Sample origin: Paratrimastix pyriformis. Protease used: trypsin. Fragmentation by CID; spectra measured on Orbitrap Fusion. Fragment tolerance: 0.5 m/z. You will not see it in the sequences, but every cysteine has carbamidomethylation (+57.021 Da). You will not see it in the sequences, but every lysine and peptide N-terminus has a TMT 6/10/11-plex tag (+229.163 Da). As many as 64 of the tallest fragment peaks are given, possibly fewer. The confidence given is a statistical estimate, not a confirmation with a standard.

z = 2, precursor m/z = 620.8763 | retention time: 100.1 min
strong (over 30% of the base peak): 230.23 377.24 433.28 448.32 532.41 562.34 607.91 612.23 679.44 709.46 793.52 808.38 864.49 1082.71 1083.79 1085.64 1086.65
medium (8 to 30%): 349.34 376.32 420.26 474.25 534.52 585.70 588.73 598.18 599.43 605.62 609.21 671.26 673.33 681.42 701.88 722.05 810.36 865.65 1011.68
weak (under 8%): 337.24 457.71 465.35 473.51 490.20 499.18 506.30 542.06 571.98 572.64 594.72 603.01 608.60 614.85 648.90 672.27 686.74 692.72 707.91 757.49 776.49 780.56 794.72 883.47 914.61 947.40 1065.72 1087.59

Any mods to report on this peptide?
Modifications to report: none.

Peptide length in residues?
Length: 7 residues.

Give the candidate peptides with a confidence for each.
FANFVGK (99%)

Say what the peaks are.
y1 +K: 376.32
y2 +G: 433.28
y3 +V: 532.41
y4 +F: 679.44
y5 +N: 793.52
y6 +A: 864.49
b1 +F: 377.24
b2 +A: 448.32
b3 +N: 562.34
b4 +F: 709.46
b5 +V: 808.38
y5-NH3: 776.49
a1: 349.34
a2: 420.26
a4: 681.42
a5: 780.56
p-H2O 2+: 612.23
y6 isotope: 865.65